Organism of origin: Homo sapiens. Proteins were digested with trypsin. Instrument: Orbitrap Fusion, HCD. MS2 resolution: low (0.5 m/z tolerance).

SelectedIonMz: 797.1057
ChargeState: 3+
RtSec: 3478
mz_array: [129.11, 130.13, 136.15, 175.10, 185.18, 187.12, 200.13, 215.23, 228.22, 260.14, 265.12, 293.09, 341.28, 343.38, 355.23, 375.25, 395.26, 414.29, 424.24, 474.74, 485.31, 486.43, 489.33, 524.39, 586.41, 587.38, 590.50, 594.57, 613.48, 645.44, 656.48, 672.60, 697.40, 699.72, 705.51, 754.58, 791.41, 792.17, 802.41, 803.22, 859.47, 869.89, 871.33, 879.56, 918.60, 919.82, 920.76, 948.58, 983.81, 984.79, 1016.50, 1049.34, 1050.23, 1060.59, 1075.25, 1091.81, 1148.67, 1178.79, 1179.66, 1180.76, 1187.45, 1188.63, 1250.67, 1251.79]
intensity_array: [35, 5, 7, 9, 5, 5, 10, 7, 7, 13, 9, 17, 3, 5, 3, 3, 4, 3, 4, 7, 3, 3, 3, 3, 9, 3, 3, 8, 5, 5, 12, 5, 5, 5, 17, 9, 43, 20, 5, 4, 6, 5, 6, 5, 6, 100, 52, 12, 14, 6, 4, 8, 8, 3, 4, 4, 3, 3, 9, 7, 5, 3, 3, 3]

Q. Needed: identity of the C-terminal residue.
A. R = arginine.

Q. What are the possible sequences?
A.
* EYMKPHVRPIMQELLHIVR | 99%

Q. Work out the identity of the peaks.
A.
136.15 → imm. Y
175.10 → y(1)
265.12 → a(2)
293.09 → b(2)
424.24 → b(3)
524.39 → y(4)
656.48 → y(16)(3+)
754.58 → y(18)(3+)
791.41 → precursor-H2O(3+)
802.41 → y(13)(2+)
879.56 → y(7)
919.82 → y(15)(2+)
983.81 → y(16)(2+)
1049.34 → y(17)(2+)